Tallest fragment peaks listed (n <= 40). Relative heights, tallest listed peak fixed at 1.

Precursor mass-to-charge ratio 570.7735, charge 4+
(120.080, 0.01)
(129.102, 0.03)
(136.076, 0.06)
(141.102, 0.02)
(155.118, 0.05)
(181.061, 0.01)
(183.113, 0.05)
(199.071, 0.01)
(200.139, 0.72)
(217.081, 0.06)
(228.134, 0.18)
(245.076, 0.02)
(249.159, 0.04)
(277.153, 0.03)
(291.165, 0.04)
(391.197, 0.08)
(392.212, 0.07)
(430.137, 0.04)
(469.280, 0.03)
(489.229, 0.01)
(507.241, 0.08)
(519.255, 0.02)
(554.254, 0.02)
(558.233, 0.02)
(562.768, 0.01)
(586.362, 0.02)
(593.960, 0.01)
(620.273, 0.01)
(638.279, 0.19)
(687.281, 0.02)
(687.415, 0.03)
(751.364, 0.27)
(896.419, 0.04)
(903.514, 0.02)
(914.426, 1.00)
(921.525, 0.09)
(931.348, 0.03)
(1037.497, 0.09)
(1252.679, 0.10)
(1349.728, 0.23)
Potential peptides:
#1 DEEKPC(cam)GDPPSFPHTILQGR (90%)
Molecular formula: C98H150N28O33S
Monoisotopic mass: 2279.0641 Da
Precursor error: +0.4 ppm
Backbone bonds with an ion: 6 of 19
Residues whose order the peaks leave open: D1-E2, E3-D8, P10-F12, P13-H14, I16-R20
Fragment ions: 120.080 [immonium F] | 217.081 [a2] | 245.076 [b2] | 586.362 [y5] | 687.415 [y6] | 903.514 [y8-H2O] | 921.525 [y8] | 931.348 [b8] | 1252.679 [y11] | 1349.728 [y12]

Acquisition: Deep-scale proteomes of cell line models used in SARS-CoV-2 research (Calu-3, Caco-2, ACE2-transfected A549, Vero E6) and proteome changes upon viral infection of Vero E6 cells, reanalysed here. The proteins were cleaved with trypsin. The mass spectrometer used for acquisition was Orbitrap Fusion Lumos.